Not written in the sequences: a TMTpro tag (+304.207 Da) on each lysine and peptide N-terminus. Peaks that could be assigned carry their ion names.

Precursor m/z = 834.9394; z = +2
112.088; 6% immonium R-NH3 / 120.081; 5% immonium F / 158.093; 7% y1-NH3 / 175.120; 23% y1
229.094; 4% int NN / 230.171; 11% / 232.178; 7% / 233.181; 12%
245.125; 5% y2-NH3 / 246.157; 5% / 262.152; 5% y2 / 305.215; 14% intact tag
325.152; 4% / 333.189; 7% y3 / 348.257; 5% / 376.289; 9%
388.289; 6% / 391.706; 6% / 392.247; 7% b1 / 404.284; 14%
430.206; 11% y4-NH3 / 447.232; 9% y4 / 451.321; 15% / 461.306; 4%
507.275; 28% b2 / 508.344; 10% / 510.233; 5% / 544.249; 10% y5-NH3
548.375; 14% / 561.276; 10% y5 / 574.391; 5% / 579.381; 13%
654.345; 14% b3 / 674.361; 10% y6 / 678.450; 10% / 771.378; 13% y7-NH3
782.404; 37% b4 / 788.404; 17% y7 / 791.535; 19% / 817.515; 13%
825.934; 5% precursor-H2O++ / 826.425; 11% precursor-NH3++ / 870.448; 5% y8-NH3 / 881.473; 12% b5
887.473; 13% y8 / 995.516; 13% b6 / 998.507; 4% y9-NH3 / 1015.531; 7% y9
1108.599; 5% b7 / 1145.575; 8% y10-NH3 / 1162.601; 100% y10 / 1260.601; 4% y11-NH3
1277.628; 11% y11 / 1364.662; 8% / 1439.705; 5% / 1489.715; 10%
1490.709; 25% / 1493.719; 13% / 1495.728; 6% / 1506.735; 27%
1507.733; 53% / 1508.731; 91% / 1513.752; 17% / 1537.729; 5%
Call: SDFQVNLNNASR
Confidence in the match: high
Modifications: only the fixed ones; Formula: C64[13C]7H114N20[15N]2O24; Calculated monoisotopic mass: 1667.8552 Da; Precursor error: +5.4 ppm; Explained intensity: 50%; Bond coverage: 11 of 11; From protein: Catenin delta-1 (Ctnnd1, P30999); Species: Mus musculus; Precursor neutral mass: 1667.864 Da; Order taken from the database: none

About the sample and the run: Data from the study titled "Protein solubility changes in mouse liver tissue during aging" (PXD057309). The material is from Mus musculus. The study examines how protein solubility changes in mouse liver with age, profiling soluble and insoluble (insolubilome) protein fractions. Liver tissue fractions from mice of different ages were TMT 18-plex labelled, pooled and fractionated, so each run holds all conditions. Sample details: run type: fraction series; material: liver; fraction: 31. The proteins had been digested by trypsin. The fragmentation method was HCD, and the measurements were made on Orbitrap Exploris 480.